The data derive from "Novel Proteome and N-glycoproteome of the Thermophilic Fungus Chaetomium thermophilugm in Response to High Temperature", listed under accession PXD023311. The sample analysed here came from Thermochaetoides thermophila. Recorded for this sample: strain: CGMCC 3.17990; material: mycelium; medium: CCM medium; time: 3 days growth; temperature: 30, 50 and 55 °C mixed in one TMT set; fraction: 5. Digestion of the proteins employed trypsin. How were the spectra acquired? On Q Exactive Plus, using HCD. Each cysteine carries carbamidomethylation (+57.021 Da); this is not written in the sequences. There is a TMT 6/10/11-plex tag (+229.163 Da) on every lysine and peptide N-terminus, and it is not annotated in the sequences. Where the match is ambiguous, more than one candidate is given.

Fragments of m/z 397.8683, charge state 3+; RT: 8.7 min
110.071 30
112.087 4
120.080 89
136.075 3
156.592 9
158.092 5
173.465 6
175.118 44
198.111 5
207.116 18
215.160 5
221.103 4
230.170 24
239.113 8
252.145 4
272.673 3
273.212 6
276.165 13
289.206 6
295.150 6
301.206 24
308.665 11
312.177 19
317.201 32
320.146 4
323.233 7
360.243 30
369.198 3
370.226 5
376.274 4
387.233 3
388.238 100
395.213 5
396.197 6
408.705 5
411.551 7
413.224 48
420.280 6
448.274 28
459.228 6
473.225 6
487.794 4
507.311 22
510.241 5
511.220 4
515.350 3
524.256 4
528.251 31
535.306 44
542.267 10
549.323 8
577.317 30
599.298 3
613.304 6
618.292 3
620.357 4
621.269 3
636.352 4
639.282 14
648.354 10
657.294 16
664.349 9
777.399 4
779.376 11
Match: SAFEDTHR (prob. 0.99)
Calculated monoisotopic mass: 1190.5883 Da | Precursor mass error: -4.4 ppm | Protein: Uncharacterized protein (CTHT_0070440, G0SHL3) | Taxon: Chaetomium thermophilum | Observed mass: 1190.583 Da | Stretches of unproven order: none
Fragment ions: immonium H at 110.071 | immonium R-NH3 at 112.087 | immonium F at 120.080 | y_2^2+ at 156.592 | y_1-NH3 at 158.092 | y_1 at 175.118 | y_3-H2O^2+ at 198.111 | y_3^2+ at 207.116 | int TH-H2O at 221.103 | whole tag at 230.170 | int TH at 239.113 | a_1 at 289.206 | y_2-NH3 at 295.150 | y_2 at 312.177 | b_1 at 317.201 | y_5-H2O^2+ at 320.146 | a_2 at 360.243 | b_2-H2O at 370.226 | b_2 at 388.238 | y_3-H2O at 395.213 | y_3-NH3 at 396.197 | y_3 at 413.224 | a_3 at 507.311 | y_4-H2O at 510.241 | y_4-NH3 at 511.220 | y_4 at 528.251 | b_3 at 535.306 | a_4 at 636.352 | y_5-H2O at 639.282 | y_5 at 657.294 | b_4 at 664.349 | b_5 at 779.376
Probable second peptide in the scan: AFEAEHTR, charge 3, m/z 397.21; its peaks: y_2 at 276.165 | b_2 at 448.274 | y_4 at 542.267 | b_3 at 577.317 | y_5 at 613.304 | b_4 at 648.354 | b_5 at 777.399